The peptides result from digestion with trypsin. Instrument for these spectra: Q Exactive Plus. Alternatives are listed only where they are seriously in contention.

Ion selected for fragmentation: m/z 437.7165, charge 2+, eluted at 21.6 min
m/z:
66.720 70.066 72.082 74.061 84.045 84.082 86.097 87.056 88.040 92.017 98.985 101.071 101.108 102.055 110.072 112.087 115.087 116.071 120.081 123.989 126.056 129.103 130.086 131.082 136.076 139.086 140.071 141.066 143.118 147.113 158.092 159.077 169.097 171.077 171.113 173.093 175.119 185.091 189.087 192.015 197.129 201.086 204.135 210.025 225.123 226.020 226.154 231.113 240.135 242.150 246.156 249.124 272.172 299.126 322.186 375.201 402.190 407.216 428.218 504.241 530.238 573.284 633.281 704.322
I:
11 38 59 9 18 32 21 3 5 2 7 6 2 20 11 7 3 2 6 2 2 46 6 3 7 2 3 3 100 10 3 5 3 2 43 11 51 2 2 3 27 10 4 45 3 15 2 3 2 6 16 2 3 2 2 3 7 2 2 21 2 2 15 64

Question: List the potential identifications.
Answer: AVAEEEAR
Posterior probability: 99%

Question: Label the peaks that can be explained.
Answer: a(2) (143.118); y(6) (704.322); imm V (72.082); y(1) (175.119); b(2) (171.113); y(4) (504.241); imm E (102.055); imm E-H2O (84.045); y(2) (246.156); y(5) (633.281); int AE-CO (173.093); int AE (201.086); imm R-NH3 (112.087); b(3) (242.150); y(3) (375.201); y(1)-NH3 (158.092)

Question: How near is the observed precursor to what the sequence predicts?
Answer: The calculated value is m/z 437.7169, and the resulting error is -0.9 ppm.

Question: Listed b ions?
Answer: b2 and b3.

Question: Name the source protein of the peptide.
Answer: MICOS complex subunit Mic60 (Immt, Q8CAQ8), residues 556 to 563.